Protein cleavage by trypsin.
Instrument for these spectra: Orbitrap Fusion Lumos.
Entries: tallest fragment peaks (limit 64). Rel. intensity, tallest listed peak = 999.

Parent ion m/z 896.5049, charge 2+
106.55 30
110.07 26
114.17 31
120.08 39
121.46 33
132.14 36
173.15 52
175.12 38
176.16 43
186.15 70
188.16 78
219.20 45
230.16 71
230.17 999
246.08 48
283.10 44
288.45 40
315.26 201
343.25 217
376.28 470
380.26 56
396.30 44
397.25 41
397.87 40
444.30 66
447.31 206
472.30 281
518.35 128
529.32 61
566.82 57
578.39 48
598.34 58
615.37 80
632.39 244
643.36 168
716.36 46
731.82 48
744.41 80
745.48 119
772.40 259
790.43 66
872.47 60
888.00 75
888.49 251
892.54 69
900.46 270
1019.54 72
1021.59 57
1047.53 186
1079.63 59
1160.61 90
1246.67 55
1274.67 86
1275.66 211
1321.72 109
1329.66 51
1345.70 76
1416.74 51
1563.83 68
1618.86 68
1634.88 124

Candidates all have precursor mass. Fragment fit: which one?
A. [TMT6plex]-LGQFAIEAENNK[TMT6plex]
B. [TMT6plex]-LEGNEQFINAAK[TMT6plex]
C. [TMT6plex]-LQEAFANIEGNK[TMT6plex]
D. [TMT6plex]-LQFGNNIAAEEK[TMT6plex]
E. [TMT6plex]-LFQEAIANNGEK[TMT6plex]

B. The b and y ion matches total 3 for A, 17 for B, 3 for C, 3 for D and 4 for E.

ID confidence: 99%
Interpreted peaks:
120.08  imm(F)
230.17  intact tag
315.26  a1
343.25  b1
376.28  y1
444.30  a2
447.31  y2
472.30  b2
518.35  y3
529.32  b3
615.37  y4-NH3
632.39  y4
643.36  b4
744.41  a5
745.48  y5
772.40  b5
872.47  a6
892.54  y6
900.46  b6
1019.54  a7
1047.53  b7
1160.61  b8
1246.67  y9-NH3
1274.67  b9
1345.70  b10
1416.74  b11